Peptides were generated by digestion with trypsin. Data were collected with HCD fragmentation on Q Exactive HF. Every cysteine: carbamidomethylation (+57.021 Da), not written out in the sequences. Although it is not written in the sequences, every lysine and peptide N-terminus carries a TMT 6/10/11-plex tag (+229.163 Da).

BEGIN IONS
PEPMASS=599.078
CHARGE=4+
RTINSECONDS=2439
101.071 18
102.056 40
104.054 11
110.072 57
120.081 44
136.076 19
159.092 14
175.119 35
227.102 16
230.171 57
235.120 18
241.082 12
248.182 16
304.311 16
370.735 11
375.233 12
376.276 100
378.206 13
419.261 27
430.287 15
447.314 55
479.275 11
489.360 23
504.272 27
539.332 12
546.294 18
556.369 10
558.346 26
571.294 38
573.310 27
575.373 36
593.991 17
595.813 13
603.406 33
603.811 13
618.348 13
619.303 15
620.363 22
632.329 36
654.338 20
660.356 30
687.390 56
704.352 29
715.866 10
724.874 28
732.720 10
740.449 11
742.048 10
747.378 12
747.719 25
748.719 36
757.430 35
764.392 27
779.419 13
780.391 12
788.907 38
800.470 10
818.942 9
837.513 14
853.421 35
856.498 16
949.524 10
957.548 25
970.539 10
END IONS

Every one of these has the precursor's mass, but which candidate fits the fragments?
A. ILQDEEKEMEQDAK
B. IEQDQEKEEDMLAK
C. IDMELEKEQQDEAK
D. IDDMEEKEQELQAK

Choice D (IDDMEEKEQELQAK). Matched b and y ion counts: 2 for A, 2 for B, 2 for C and 9 for D.

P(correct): 0.99
Annotated peaks: 101.071 immonium Q; 102.056 immonium E; 104.054 immonium M; 230.171 whole tag; 376.276 y1; 430.287 a2; 447.314 y2; 558.346 y3-NH3; 573.310 b3; 575.373 y3; 660.356 b7(2+); 704.352 b4; 715.866 b8-H2O(2+); 724.874 b8(2+); 780.391 b9-NH3(2+); 788.907 b9(2+); 800.470 y5-NH3; 853.421 b10(2+)
Probably co-isolated: IELGDVTPHNIK (3+), giving 489.360 y2; 603.406 y3; 757.430 b5; 837.513 y5; 856.498 b6; 957.548 b7